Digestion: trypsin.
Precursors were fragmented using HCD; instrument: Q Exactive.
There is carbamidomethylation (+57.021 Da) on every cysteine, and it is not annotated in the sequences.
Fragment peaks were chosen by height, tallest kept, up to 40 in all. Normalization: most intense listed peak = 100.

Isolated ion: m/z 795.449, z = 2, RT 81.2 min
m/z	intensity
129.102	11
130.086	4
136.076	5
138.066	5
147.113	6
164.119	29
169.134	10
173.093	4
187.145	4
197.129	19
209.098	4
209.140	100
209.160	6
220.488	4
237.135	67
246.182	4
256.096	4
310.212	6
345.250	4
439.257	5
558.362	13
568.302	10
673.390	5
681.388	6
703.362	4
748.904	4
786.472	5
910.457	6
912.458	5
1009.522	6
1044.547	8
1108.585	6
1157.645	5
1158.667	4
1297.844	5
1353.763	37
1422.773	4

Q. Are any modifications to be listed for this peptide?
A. Negative.

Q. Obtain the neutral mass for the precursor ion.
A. 1588.883 Da, calculated as (m/z − 1.00728) × 2.

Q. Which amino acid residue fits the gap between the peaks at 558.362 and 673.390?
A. Subtraction gives 115.028, which matches the residue mass of aspartate (D) (115.027).

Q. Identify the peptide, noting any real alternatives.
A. HVPVIEEIDGGVVVK
ID confidence: very high
Next best: nothing close

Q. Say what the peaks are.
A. 147.113 y1; 246.182 y2; 345.250 y3; 558.362 y6; 673.390 y7; 786.472 y8; 1157.645 y11; 1353.763 y13; 237.135 b2; 129.102 y1-H2O; 130.086 y1-NH3; 209.140 a2; 169.134 internal VP-CO; 197.129 internal VP; 310.212 internal PVI; 439.257 internal PVIE; 568.302 internal PVIEE

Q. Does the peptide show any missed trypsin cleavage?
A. No missed sites.